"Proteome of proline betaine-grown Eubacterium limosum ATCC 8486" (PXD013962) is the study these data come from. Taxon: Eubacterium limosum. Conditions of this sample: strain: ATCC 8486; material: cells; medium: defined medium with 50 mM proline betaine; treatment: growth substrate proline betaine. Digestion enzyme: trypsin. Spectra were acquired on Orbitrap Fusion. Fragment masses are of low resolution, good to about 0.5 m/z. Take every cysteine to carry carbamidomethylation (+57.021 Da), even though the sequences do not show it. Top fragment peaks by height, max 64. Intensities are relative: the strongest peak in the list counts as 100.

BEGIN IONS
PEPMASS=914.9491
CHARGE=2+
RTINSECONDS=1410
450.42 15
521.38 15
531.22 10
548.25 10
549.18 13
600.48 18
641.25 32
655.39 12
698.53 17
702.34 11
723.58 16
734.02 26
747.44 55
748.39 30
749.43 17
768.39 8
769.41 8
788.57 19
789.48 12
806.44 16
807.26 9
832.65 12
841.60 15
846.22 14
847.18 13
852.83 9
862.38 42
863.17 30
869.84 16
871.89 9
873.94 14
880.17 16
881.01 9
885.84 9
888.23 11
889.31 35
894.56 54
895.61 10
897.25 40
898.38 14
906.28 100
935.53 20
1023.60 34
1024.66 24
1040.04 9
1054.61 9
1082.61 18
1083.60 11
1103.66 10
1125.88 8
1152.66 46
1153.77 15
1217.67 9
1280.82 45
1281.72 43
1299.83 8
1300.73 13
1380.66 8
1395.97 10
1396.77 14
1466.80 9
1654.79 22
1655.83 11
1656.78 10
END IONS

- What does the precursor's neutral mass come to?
  1827.884 Da. Working: subtract the proton mass 1.00728 from the m/z, then multiply by 2.

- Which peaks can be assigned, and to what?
  y3: 450.42
y4: 521.38
y6: 747.44
y7: 894.56
y8: 1023.60
y9: 1152.66
y10: 1280.82
y10(2+): 641.25
y11(2+): 698.53
y12: 1466.80
y12(2+): 734.02
y14(2+): 841.60
b5: 549.18
b7: 806.44
b8: 935.53
b9: 1082.61
b14: 1654.79
b5-H2O: 531.22
precursor-H2O(2+): 906.28
y6 iso1: 748.39
b7 iso1: 807.26
y7 iso1: 895.61
y8 iso1: 1024.66
b9 iso1: 1083.60
y9 iso1: 1153.77
y10 iso1: 1281.72
b14 iso1: 1655.83

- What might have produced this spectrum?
  FSQADKEEFPEAFKR
Reliability: 99%

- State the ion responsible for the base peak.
  The peak at m/z 906.28 is assigned to precursor-H2O(2+), which represents the whole peptide after loss of water.

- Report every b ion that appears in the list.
  b5, b7, b8, b9 and b14.

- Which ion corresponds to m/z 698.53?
  That's y11(2+) at m/z 698.53, in other words the last 11 residues (DKEEFPEAFKR), charge 2+.

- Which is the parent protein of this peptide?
  Indolepyruvate oxidoreductase subunit IorA (B2M23_17045, A0AAC9W4A9), residues 519 to 533 (not unique: other genes encoding it, 2).